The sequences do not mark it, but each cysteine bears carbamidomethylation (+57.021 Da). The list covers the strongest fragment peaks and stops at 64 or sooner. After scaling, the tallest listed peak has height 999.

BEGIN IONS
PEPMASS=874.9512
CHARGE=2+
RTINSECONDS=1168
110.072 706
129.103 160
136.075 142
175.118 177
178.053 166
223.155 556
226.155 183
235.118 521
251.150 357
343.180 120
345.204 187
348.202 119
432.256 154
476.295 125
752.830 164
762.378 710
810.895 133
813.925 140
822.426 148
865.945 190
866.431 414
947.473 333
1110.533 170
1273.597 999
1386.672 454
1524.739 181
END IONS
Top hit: KPHIYYGSLEEKER
Chance of being right: 99%
Mods: none
Formula: C79H121N21O24
Theoretical neutral mass: 1747.8893 Da
Intensity explained: 86%
Measured neutral mass: 1747.888 Da
Assignments: imm H at 110.072; imm Y at 136.075; y1 at 175.118; int HI-CO at 223.155; b2 at 226.155; int PH at 235.118; int HI at 251.150; b3-H2O at 345.204; int PHI at 348.202; y3 at 432.256; b4 at 476.295; y12^2 at 762.378; y13^2 at 810.895; p-H2O^2 at 865.945; p-NH3^2 at 866.431; y8 at 947.473; y9 at 1110.533; y10 at 1273.597; y11 at 1386.672

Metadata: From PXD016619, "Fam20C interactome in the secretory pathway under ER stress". This sample is of Homo sapiens origin. Recorded for this sample: strain: HepG2; material: cells; genotype: FLAG-tagged Fam20C overexpression; extract: anti-FLAG immunoprecipitation, in-gel digest. Digestion enzyme: trypsin. Recorded with HCD fragmentation (instrument: Q Exactive).